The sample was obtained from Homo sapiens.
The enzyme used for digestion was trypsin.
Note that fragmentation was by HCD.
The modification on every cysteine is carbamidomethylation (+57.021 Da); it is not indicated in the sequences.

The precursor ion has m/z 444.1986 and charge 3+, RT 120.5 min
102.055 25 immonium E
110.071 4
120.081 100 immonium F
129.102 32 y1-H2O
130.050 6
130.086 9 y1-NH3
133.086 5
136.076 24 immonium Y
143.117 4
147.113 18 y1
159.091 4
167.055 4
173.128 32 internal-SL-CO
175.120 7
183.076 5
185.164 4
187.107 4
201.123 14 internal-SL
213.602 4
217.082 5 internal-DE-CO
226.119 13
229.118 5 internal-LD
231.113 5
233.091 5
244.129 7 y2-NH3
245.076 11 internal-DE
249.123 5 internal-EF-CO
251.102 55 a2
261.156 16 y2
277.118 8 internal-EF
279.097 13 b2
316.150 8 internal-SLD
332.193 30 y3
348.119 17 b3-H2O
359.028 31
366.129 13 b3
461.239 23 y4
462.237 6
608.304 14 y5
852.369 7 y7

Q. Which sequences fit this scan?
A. {"DYSLDEFEANK": "99%"}

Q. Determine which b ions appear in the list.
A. b2 and b3.

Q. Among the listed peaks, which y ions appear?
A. y1, y2, y3, y4, y5 and y7.